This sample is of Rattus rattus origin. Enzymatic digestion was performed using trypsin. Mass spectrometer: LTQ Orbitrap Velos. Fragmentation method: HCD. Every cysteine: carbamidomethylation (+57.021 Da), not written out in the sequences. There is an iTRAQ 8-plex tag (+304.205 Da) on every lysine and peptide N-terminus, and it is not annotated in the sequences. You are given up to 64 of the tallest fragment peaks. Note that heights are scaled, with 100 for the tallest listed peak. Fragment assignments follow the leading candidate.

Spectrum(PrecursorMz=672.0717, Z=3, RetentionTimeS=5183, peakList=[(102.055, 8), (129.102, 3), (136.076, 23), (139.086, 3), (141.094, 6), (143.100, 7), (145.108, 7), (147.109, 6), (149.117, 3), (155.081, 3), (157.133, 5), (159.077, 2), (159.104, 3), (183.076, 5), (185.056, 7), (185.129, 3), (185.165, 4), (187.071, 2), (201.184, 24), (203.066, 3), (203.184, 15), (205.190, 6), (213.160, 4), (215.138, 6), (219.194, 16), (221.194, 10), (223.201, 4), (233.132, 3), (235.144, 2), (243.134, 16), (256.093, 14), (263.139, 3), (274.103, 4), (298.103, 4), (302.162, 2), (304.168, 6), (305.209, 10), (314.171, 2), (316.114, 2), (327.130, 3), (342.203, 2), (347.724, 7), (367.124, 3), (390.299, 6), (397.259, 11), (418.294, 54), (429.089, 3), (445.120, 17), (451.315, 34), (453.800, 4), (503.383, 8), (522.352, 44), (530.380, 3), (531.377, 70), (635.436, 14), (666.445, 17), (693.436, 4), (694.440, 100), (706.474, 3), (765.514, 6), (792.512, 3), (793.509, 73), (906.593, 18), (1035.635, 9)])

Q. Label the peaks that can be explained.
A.
mz,ion
451.32,y1
522.35,y2
635.44,y3
706.47,y4
397.26,y5^2+
418.29,b1
531.38,b2
694.44,b3
793.51,b4
906.59,b5
1035.64,b6
390.30,a1
503.38,a2
666.45,a3
765.51,a4
157.13,int AI-CO
159.08,int SA
185.06,int DS-H2O
185.13,int AI
185.17,int VL-CO
187.07,int AD
203.07,int DS
213.16,int VL
215.14,int LE-CO
235.14,int YV-CO
243.13,int LE
256.09,int ADS-H2O
263.14,int YV
274.10,int ADS
298.10,int EAD-H2O
314.17,int LEA
316.11,int EAD
342.20,int VLE
102.06,immonium E
136.08,immonium Y
305.21,cleaved tag

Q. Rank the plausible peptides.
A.
1. LLYVLEADSAIAK | very high

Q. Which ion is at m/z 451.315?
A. You are looking at y1 at m/z 451.315, which corresponds to the last residue (K), charge 1+.